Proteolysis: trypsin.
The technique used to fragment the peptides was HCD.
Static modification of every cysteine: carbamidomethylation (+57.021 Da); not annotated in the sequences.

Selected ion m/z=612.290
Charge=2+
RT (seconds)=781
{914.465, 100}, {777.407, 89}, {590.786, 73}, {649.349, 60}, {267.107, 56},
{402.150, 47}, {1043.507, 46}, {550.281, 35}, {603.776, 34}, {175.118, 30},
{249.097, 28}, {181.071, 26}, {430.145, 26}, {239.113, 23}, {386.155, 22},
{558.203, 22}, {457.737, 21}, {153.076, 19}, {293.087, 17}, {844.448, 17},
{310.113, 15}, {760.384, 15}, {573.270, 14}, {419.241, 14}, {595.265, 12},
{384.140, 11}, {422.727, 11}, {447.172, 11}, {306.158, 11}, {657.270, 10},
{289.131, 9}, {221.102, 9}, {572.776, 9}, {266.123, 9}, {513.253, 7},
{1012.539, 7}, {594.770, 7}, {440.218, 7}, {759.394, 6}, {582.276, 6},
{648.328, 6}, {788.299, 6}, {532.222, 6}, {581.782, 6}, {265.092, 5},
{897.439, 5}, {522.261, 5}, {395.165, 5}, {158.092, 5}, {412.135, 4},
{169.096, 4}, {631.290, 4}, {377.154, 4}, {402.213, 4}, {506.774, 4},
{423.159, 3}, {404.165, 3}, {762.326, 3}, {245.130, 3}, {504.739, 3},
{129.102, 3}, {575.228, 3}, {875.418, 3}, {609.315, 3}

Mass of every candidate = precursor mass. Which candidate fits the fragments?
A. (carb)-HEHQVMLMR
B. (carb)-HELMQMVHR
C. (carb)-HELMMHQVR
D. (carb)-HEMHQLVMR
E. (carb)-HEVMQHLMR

(carb)-HEHQVMLMR, choice A. Ion types: b and y; matched: 14 for A, 7 for B, 7 for C, 8 for D and 9 for E.

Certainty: 0.99
Peak assignments:
153.076,a1
158.092,y1-NH3
175.118,y1
181.071,b1
239.113,internal-EH-CO
245.130,internal-ML
249.097,internal-EH-H2O
266.123,internal-HQ
267.107,internal-EH
289.131,y2-NH3
306.158,y2
310.113,b2
377.154,internal-EHQ-H2O
395.165,internal-EHQ
402.213,y3-NH3
419.241,y3
447.172,b3
457.737,y7^2
513.253,y8-H2O^2
522.261,y8^2
550.281,y4
558.203,b4-NH3
575.228,b4
603.776,precursor-NH3^2
649.349,y5
657.270,b5-NH3
760.384,y6-NH3
777.407,y6
897.439,y7-NH3
914.465,y7
1043.507,y8